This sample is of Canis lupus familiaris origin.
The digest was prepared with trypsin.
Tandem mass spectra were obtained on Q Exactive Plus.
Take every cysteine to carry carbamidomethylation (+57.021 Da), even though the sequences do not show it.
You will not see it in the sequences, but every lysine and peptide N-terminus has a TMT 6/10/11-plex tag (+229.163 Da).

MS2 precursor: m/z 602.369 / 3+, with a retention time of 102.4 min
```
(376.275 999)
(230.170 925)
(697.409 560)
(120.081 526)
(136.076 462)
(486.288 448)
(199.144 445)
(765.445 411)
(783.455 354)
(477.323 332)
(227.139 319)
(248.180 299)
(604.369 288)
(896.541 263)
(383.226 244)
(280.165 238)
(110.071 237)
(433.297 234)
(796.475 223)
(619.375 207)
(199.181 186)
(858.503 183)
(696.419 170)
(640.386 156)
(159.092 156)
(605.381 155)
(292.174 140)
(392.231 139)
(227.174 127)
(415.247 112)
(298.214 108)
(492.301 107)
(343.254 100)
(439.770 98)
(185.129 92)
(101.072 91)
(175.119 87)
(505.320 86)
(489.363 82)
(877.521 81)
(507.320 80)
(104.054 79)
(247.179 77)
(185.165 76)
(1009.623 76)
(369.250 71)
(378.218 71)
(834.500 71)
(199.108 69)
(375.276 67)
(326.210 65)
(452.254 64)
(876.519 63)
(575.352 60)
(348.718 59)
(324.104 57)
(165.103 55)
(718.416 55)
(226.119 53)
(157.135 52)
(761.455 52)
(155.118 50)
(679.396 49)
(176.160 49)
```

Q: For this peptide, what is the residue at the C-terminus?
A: Lysine, written K.

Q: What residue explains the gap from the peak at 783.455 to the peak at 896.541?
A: The gap equals 113.086 and corresponds to leucine or isoleucine (L/I), which has a residue mass of 113.084.

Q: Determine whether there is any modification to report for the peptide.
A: Modifications to report: none.

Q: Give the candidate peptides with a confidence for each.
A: GQAPLSLLVGYTK (0.99)

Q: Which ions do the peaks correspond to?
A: 101.072 = immonium Q; 136.076 = immonium Y; 230.170 = whole tag; 376.275 = y1; 415.247 = b2; 477.323 = y2; 486.288 = b3; 640.386 = y3; 679.396 = b5-NH3; 696.419 = b5; 697.409 = y4; 765.445 = b6-H2O; 783.455 = b6; 796.475 = y5; 896.541 = b7; 1009.623 = b8

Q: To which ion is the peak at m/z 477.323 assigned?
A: That's y2 at m/z 477.323, in other words the last 2 residues (TK), charge 1+.

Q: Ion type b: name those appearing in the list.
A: b2, b3, b5, b6, b7 and b8.

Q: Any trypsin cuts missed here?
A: None were missed.